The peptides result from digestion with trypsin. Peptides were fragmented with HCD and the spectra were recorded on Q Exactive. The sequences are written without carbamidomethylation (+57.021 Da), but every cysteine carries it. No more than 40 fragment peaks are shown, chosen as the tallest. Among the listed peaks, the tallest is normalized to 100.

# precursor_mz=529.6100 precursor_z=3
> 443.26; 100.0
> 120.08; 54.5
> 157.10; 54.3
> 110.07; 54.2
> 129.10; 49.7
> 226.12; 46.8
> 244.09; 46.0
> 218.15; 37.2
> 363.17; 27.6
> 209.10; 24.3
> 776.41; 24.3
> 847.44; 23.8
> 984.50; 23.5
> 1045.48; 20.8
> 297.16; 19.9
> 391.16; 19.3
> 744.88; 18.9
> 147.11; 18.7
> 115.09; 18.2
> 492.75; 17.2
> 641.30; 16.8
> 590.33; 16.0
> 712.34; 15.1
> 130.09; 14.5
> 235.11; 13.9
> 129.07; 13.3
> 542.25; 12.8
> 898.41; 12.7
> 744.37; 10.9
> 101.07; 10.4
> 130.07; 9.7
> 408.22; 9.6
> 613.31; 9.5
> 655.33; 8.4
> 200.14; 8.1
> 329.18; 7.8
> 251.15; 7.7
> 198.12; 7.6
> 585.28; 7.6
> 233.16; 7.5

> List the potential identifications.
- VGADFIHAWFPQAK 99%

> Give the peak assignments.
Imm-Q (101.07), Imm-H (110.07), Imm-F (120.08), internal GA (129.07), a2 (129.10), y1-NH3 (130.09), y1 (147.11), b2 (157.10), internal PQ-CO (198.12), a3 (200.14), internal HA (209.10), y2 (218.15), internal PQ (226.12), internal GAD (244.09), internal IH (251.15), internal PQA (297.16), y3-NH3 (329.18), internal GADF (391.16), y4 (443.26), y8++ (492.75), internal HAWF (542.25), y5 (590.33), b13-NH3++ (712.34), y13++ (744.37), y13++ iso1 (744.88), y6 (776.41), y7 (847.44), y8 (984.50)

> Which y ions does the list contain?
y1, y2, y4, y5, y6, y7, y8 and y13.

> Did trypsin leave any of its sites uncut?
No missed sites.